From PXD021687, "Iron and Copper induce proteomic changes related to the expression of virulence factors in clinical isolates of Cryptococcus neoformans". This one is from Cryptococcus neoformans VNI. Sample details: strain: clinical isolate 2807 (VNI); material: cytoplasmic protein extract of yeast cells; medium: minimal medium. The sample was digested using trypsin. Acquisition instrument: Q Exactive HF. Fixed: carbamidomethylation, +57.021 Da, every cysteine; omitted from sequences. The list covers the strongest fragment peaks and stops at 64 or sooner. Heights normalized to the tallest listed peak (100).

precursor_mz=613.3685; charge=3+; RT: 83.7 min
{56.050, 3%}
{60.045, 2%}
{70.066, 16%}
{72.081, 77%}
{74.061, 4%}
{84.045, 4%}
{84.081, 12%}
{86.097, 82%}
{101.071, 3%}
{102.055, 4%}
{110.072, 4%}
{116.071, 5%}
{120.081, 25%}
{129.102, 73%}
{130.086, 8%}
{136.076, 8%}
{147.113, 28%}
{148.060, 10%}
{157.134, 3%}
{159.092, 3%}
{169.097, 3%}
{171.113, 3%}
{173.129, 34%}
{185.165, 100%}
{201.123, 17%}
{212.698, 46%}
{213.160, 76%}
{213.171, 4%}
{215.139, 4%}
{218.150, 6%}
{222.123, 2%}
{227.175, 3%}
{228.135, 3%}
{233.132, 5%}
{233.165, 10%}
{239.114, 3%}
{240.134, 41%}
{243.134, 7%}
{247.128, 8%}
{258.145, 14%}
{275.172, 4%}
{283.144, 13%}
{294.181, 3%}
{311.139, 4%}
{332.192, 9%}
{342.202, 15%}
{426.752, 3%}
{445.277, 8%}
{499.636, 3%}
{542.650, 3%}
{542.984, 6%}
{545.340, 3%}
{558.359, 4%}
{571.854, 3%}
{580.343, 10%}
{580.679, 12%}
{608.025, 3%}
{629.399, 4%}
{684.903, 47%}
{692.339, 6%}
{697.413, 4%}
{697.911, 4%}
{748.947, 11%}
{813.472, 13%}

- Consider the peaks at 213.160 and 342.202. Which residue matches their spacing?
  Here the gap is 129.042, a match for glutamate (E) with its residue mass of 129.043.

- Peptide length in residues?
  Length: 17 residues.

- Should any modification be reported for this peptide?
  The answer is no.

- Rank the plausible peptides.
  * VLEKPERPFLAILGGAK 99%

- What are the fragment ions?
  70.066 is imm. P, 72.081 is imm. V, 74.061 is y1²⁺, 84.045 is imm. E-H2O, 84.081 is imm. K-NH3, 86.097 is imm. L/I, 102.055 is imm. E, 120.081 is imm. F, 129.102 is y1-H2O, 130.086 is y1-NH3, 147.113 is y1, 171.113 is LG internal, 185.165 is a2, 201.123 is y2-NH3, 213.160 is b2, 215.139 is LE-CO internal, 218.150 is y2, 227.175 is IL internal, 228.135 is LGG internal, 243.134 is LE internal, 258.145 is y3-NH3, 275.172 is y3, 332.192 is y4, 342.202 is b3, 426.752 is b7²⁺, 445.277 is y5, 499.636 is y14³⁺, 542.650 is y15³⁺, 558.359 is y6, 571.854 is y11²⁺, 580.343 is y16³⁺, 580.679 is y16³⁺ isotope, 629.399 is y7, 684.903 is y13²⁺, 697.413 is b12²⁺, 697.911 is b12²⁺ isotope, 748.947 is y14²⁺, 813.472 is y15²⁺